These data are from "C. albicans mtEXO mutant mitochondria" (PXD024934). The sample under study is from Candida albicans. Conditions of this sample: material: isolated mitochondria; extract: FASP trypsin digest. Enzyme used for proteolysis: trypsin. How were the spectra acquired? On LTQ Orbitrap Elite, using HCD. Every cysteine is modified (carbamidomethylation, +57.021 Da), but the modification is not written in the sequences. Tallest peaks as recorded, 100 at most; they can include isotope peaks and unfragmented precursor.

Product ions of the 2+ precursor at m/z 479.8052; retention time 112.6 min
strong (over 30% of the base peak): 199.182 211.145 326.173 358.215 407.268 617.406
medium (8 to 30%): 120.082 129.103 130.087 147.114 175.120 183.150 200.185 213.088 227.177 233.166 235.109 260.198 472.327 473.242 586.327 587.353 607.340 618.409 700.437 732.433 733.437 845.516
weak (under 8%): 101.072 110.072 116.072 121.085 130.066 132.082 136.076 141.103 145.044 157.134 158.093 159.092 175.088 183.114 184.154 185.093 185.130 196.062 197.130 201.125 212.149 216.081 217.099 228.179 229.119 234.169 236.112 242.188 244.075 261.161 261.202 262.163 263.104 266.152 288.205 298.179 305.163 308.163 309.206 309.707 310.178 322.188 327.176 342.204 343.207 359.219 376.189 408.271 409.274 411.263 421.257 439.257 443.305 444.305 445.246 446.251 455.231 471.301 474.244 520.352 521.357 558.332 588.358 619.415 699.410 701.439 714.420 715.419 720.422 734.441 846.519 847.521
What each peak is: [(199.182, "a2"), (617.406, "y5"), (326.173, "internal LDP"), (358.215, "internal PLF"), (211.145, "internal PL"), (407.268, "y3"), (618.409, "y5 13C"), (732.433, "y6"), (120.082, "Imm-F"), (473.242, "internal DPLF"), (147.114, "y1"), (227.177, "b2"), (260.198, "y2"), (183.150, "internal PL-CO"), (129.103, "y1-H2O"), (733.437, "y6 13C"), (200.185, "a2 13C"), (845.516, "y7"), (233.166, "internal LF-CO"), (130.087, "y1-NH3"), (213.088, "internal DP"), (408.271, "y3 13C"), (261.161, "internal LF"), (471.301, "internal PLFI"), (520.352, "y4"), (327.176, "internal LDP 13C"), (342.204, "b3"), (474.244, "internal DPLF 13C"), (229.119, "internal LD"), (309.206, "y5++"), (359.219, "internal PLF 13C"), (846.519, "y7 13C"), (619.415, "y5 13C2"), (201.125, "internal LD-CO"), (212.149, "internal PL 13C"), (185.093, "internal DP-CO"), (228.179, "b2 13C"), (734.441, "y6 13C2"), (309.707, "y5++ 13C"), (439.257, "b4"), (699.410, "b6"), (242.188, "y2-H2O"), (184.154, "internal PL-CO 13C"), (411.263, "a4"), (847.521, "y7 13C2"), (714.420, "y6-H2O"), (234.169, "internal LF-CO 13C"), (121.085, "Imm-F 13C"), (262.163, "internal LF 13C"), (521.357, "y4 13C"), (409.274, "y3 13C2"), (261.202, "y2 13C"), (343.207, "b3 13C")]
Assignment: LLDPLFIK
Certainty: 0.99
Formula: C48H79N9O11
Precursor mass error: +6.2 ppm
Neutral mass: 957.596 Da